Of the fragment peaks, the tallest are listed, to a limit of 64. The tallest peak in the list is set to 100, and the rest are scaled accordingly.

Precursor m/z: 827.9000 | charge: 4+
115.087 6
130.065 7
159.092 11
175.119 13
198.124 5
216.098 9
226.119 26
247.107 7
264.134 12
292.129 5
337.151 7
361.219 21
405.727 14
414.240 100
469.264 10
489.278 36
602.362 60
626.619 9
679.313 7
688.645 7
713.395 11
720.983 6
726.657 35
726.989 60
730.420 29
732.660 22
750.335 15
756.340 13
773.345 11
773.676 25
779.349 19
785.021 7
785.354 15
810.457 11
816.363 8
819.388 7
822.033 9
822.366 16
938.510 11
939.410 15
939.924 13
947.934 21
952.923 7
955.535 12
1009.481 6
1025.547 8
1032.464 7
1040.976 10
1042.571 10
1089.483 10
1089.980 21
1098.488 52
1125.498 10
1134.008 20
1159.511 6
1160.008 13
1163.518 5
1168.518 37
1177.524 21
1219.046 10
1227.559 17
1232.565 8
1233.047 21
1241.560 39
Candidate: QYVFERGEYRHWNEWDASQPQLQSVR (0.99)
Modified residues: none
Elemental formula: C148H210N44O44
Theoretical neutral mass: 3307.5548 Da
Error: +4.9 ppm
Protein match: Beta-crystallin B3 (CRYBB3, P26998)
Protein positions: 170-195
Protein's organism: Homo sapiens
Order not shown by the fragments: Q1-Y2, V3-E8, Y9-E14, S24-V25
Assigned peaks:
115.087 6 ?
130.065 7 ?
159.092 11 W immonium
175.119 13 y1
198.124 5 int(QP-CO)
216.098 9 int(SQ)
226.119 26 int(QP)
247.107 7 ?
264.134 12 a2
292.129 5 b2
337.151 7 ?
361.219 21 y3
405.727 14 y7-NH3^2
414.240 100 y7^2
469.264 10 y8-H2O^2
489.278 36 y4
602.362 60 y5
626.619 9 ?
679.313 7 ?
688.645 7 ?
713.395 11 y6-NH3
720.983 6 ?
726.657 35 ?
726.989 60 ?
730.420 29 y6
732.660 22 b16^3
750.335 15 ?
756.340 13 b17^3
773.345 11 ?
773.676 25 ?
779.349 19 ?
785.021 7 ?
785.354 15 b18^3
810.457 11 ?
816.363 8 ?
819.388 7 ?
822.033 9 ?
822.366 16 ?
938.510 11 y8-NH3
939.410 15 ?
939.924 13 ?
947.934 21 b14^2
952.923 7 ?
955.535 12 y8
1009.481 6 b8
1025.547 8 y9-NH3
1032.464 7 b15-NH3^2
1040.976 10 b15^2
1042.571 10 y9
1089.483 10 b16-H2O^2
1089.980 21 b16-NH3^2
1098.488 52 b16^2
1125.498 10 b17-NH3^2
1134.008 20 b17^2
1159.511 6 ?
1160.008 13 ?
1163.518 5 ?
1168.518 37 b18-H2O^2
1177.524 21 b18^2
1219.046 10 ?
1227.559 17 ?
1232.565 8 ?
1233.047 21 b19-NH3^2
1241.560 39 b19^2

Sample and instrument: The sample originates from Homo sapiens. The digesting enzyme was trypsin. Fragmentation | HCD.